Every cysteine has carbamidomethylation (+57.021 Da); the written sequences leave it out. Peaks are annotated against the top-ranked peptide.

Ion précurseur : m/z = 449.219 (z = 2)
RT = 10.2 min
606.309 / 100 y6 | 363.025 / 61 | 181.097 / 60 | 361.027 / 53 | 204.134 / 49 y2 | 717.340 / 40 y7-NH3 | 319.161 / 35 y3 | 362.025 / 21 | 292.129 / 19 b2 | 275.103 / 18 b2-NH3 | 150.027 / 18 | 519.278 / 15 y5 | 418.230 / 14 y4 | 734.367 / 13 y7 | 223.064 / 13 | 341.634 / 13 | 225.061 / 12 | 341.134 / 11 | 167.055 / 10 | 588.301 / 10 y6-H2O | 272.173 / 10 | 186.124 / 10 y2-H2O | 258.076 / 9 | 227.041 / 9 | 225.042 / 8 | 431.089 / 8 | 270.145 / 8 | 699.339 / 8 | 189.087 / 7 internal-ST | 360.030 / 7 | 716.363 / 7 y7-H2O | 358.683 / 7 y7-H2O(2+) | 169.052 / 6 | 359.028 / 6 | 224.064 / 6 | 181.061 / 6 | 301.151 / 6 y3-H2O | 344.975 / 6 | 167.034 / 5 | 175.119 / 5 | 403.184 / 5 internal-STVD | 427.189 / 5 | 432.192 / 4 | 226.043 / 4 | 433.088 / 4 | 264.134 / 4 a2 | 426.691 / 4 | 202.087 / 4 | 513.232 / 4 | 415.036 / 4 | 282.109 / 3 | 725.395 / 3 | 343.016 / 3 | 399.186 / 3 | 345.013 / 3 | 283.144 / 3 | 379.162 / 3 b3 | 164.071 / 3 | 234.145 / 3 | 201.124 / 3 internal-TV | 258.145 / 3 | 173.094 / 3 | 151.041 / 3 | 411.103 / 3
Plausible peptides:
- YQSTVDGK | 0.99
Matched intensity: 45%
Residues the ladder does not order: G7-K8

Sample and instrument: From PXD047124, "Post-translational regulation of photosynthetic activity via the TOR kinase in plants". The sample material stems from Nicotiana benthamiana. The sample: material: leaf; treatment: biotin labelling; time: 2 h; extract: streptavidin enrichment of biotinylated proteins. The digestion used trypsin. MS2 spectra: HCD, acquired on Q Exactive.